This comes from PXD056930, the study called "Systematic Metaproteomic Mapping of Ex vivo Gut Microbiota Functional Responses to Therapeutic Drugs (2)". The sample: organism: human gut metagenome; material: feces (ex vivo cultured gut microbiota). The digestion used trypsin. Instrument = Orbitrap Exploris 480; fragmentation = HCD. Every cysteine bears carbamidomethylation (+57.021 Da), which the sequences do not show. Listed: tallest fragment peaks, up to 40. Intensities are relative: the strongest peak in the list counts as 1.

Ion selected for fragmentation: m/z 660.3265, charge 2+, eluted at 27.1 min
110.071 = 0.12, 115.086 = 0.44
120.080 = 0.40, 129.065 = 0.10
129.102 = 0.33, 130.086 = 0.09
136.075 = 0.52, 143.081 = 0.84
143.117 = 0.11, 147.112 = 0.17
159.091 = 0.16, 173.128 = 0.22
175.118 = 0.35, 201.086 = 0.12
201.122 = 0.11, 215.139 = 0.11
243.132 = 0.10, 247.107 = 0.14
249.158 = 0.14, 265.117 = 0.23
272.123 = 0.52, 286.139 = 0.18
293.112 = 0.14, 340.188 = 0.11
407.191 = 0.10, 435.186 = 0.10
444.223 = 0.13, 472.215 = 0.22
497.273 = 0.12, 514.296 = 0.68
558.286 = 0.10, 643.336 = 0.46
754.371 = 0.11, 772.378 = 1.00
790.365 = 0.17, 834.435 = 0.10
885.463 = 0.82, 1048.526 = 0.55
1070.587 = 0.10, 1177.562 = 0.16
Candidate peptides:
1) AAEYLEEPIER, 99%
Formula: C58H90N14O21
Precursor error: -1.6 ppm
Backbone bonds with an ion: 7 of 10
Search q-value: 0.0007
Measured neutral mass: 1318.638 Da
Residues the ladder does not order: P8-E10
Annotated peaks:
110.071 = 0.12 "?", 115.086 = 0.44 "a2"
120.080 = 0.40 "?", 129.065 = 0.10 "?"
129.102 = 0.33 "?", 130.086 = 0.09 "?"
136.075 = 0.52 "imm(Y)", 143.081 = 0.84 "b2"
143.117 = 0.11 "?", 147.112 = 0.17 "?"
159.091 = 0.16 "?", 173.128 = 0.22 "?"
175.118 = 0.35 "y1", 201.086 = 0.12 "internal AE"
201.122 = 0.11 "?", 215.139 = 0.11 "internal LE-CO"
243.132 = 0.10 "internal LE", 247.107 = 0.14 "?"
249.158 = 0.14 "?", 265.117 = 0.23 "internal EY-CO"
272.123 = 0.52 "b3", 286.139 = 0.18 "?"
293.112 = 0.14 "internal EY", 340.188 = 0.11 "internal EPI"
407.191 = 0.10 "a4", 435.186 = 0.10 "b4"
444.223 = 0.13 "?", 472.215 = 0.22 "?"
497.273 = 0.12 "y4-NH3", 514.296 = 0.68 "y4"
558.286 = 0.10 "?", 643.336 = 0.46 "y5"
754.371 = 0.11 "y6-H2O", 772.378 = 1.00 "y6"
790.365 = 0.17 "?", 834.435 = 0.10 "?"
885.463 = 0.82 "y7", 1048.526 = 0.55 "y8"
1070.587 = 0.10 "?", 1177.562 = 0.16 "y9"